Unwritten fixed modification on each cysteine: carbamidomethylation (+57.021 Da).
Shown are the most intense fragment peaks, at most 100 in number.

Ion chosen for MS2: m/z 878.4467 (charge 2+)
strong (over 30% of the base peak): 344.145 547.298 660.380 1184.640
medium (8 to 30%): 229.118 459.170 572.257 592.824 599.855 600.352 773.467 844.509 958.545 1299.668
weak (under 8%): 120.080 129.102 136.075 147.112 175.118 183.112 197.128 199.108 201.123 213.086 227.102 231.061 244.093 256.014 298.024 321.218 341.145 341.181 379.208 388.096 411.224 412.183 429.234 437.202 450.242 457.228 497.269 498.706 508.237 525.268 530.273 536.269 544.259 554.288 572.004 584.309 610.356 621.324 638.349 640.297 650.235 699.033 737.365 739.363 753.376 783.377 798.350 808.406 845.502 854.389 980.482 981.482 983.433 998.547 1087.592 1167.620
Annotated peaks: y1 +R at 175.118; y3 +GF at 379.208; y4 +A at 450.242; y5 +P at 547.298; y6 +L at 660.380; y7 +L at 773.467; y8 +A at 844.509; y9 +N at 958.545; y10 +E at 1087.592; y11 +P at 1184.640; y11++ at 592.824; y12 +D at 1299.668; b2 +LD at 229.118; b3 +D at 344.145; b4 +L at 457.228; b5 +D at 572.257; b7 +PE at 798.350; b9 +NA at 983.433; y5-NH3 at 530.273; y11-NH3 at 1167.620; y11-NH3++ at 584.309; a2 at 201.123; a4 at 429.234; a5 at 544.259; internal PE-CO at 199.108; internal DP at 213.086; internal PE at 227.102; internal DD at 231.061; internal EN at 244.093; internal PEN at 341.145; internal PENA at 412.183; internal DDLD at 459.170; internal PENAL at 525.268; internal PENALL at 638.349; imm. F at 120.080
Proposed sequence: LDDLDPENALLPAGFR (confidence 0.99)
Modifications: none | Formula: C78H122N20O26 | Precursor mass error: -2.9 ppm | Bonds covered: 13 of 15

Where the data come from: Species: Homo sapiens. Fragmentation used: HCD.